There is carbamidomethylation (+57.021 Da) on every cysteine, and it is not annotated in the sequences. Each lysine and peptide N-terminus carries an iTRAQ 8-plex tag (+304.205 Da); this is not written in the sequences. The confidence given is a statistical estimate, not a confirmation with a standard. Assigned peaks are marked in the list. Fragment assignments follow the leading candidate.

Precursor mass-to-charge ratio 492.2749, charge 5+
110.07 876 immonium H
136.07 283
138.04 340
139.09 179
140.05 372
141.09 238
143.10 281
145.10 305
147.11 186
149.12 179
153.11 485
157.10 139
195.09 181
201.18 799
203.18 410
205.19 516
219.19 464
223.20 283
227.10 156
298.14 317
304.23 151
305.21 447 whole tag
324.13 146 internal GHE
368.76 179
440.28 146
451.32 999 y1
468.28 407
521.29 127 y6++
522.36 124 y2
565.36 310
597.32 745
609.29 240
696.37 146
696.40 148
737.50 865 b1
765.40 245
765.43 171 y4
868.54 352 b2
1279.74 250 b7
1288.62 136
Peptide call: KMPGSLGHEFQDAK
Posterior probability: 0.90
Modified residues: only the fixed ones
Elemental formula: C88[13C]21H177N28[15N]3O30S
Precursor error: -9.5 ppm
Backbone bonds with an ion: 7 of 13
Neutral mass: 2456.338 Da

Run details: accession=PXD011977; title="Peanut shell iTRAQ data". Sample origin: Arachis hypogaea. The sample: run type: fraction series; material: shell; extract: high-pH reversed-phase peptide fraction; itraq channels: mixed treatment conditions. The protease here was trypsin. For these measurements the instrument was TripleTOF 5600.